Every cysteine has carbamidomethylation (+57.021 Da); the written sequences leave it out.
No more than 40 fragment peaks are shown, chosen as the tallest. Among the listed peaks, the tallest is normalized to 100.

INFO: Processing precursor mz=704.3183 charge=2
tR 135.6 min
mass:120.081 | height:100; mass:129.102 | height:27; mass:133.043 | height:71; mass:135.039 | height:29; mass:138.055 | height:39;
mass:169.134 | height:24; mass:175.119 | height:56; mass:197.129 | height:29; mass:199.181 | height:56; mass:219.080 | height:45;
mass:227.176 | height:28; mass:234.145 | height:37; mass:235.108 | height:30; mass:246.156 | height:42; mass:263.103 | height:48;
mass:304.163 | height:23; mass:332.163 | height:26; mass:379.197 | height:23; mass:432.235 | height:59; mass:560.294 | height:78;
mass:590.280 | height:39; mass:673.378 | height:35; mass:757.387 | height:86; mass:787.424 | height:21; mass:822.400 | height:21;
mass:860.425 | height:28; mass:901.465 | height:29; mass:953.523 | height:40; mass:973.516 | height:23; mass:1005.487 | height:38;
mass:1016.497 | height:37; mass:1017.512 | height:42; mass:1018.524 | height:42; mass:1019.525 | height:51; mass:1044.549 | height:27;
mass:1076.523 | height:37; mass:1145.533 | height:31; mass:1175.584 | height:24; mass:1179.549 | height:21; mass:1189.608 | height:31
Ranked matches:
* FDEDNNIQWAR 99%
Modifications: none
Elemental formula: C61H86N18O21
Theoretical neutral mass: 1406.6215 Da
Explained intensity: 36%
Bond coverage: 9 of 10
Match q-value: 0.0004
Precursor neutral mass: 1406.622 Da
Order not fixed by the main ion series: F1-D2
Annotation: {"120.081": "immonium F", "175.119": "y1", "235.108": "a2", "246.156": "y2", "263.103": "b2", "432.235": "y3", "560.294": "y4", "673.378": "y5", "787.424": "y6", "901.465": "y7", "1016.497": "y8", "1145.533": "y9"}

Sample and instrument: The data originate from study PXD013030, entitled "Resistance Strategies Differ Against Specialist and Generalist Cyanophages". enzyme=trypsin. Which instrument and fragmentation? Q Exactive and HCD.